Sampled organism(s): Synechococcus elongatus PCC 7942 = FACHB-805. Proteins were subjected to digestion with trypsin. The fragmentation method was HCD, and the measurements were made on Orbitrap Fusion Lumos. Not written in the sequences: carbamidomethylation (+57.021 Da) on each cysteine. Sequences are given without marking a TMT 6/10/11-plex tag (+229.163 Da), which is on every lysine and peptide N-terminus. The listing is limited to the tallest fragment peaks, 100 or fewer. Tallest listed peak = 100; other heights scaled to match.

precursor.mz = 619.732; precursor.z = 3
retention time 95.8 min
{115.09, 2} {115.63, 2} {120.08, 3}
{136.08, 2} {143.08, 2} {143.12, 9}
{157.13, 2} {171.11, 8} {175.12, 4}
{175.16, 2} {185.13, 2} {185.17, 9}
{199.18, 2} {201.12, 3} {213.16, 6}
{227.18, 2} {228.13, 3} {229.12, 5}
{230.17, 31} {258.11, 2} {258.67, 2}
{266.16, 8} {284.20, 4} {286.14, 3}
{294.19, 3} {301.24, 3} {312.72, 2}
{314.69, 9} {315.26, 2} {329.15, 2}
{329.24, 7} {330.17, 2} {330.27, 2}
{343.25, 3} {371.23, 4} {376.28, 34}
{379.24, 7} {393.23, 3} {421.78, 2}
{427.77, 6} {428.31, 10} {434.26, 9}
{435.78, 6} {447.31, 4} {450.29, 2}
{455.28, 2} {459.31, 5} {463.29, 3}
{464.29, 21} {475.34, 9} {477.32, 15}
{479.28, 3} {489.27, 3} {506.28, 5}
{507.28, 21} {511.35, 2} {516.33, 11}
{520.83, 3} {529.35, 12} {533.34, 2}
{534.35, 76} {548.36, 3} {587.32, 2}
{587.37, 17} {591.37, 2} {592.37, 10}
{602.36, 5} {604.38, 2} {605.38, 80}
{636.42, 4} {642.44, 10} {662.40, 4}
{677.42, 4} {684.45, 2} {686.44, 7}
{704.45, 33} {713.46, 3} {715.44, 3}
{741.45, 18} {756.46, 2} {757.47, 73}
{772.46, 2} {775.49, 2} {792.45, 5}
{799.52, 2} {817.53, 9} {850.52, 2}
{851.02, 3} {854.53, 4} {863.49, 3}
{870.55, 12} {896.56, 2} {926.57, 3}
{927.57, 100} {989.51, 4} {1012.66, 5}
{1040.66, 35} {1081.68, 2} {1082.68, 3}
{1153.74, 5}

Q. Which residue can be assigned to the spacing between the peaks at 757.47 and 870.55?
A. Here the gap is 113.08, a match for leucine or isoleucine (L/I) with its residue mass of 113.08.

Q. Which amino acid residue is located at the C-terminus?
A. K (lysine).

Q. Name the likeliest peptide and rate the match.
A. VVTLDIGLLVAGTK 99%

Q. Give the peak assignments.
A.
ion	m/z
y1+	376.28
y2+	477.32
y3+	534.35
y4+	605.38
y5+	704.45
y6+	817.53
b1+	329.24
b2+	428.31
b3+	529.35
b4+	642.44
b5+	757.47
b6+	870.55
b7+	927.57
b8+	1040.66
b9+	1153.74
y2-H2O+	459.31
y3-H2O+	516.33
y3-H2O++	258.67
y4-H2O+	587.37
y4-H2O++	294.19
y5-H2O+	686.44
y6-H2O+	799.52
y13-NH3++	756.46
b3-H2O+	511.35
a1+	301.24
a8+	1012.66
internal-IG-CO	143.12
internal-IG	171.11
internal-LV-CO	185.17
internal-LL-CO	199.18
internal-VT	201.12
internal-LV	213.16
internal-LL	227.18
internal-VAG	228.13
internal-LD	229.12
internal-IGL	284.20
internal-DIG	286.14
internal-TLD	330.17
intact tag	230.17
Apparently also in the isolation window: GFPPILAAADAMVK/3 at m/z 620.37, with b2+ 434.26, y2+ 475.34, y4+ 677.42, b5+ 741.45, y5+ 792.45, b6+ 854.53, y6+ 863.49